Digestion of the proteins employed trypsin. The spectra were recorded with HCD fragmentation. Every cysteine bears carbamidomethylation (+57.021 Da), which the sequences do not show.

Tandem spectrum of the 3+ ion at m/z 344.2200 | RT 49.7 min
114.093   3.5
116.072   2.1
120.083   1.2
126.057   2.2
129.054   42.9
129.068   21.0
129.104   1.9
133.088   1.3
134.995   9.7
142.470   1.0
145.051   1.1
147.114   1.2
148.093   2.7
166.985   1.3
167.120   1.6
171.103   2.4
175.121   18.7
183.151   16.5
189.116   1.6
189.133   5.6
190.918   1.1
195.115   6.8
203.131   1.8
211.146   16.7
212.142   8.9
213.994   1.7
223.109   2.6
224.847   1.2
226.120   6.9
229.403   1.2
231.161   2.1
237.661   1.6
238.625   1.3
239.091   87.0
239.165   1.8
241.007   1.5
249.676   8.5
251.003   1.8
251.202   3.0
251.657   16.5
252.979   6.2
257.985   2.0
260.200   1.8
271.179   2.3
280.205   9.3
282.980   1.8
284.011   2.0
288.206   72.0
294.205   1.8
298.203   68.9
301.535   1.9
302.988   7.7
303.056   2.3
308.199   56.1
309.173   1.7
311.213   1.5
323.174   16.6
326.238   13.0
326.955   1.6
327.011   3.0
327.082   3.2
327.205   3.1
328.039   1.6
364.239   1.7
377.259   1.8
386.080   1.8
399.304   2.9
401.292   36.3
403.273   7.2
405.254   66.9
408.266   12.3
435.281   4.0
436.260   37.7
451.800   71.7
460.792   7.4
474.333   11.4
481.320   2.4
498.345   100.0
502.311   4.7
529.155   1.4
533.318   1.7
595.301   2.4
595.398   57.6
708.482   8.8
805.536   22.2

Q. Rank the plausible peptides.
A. GAPPLPPILR
Conf.: high, 99%
Also possible: none in contention

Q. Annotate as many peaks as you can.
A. 498.345 (y4+); 288.206 (y2+); 451.800 (y8++); 298.203 (y5++); 405.254 (int. PPLP); 595.398 (y5+); 308.199 (int. PPL); 436.260 (b5+); 401.292 (y3+); 805.536 (y7+); 129.068 (b2+); 175.121 (y1+); 211.146 (int. PL); 323.174 (b4+); 183.151 (int. PL-CO); 408.266 (a5+); 708.482 (y6+); 249.676 (y4++); 403.273 (y7++); 226.120 (b3+); 195.115 (int. PP); 502.311 (int. PPLPP); 481.320 (y4-NH3+); 271.179 (y2-NH3+); 301.535 (y8+++); 533.318 (b6+); 167.120 (int. PP-CO)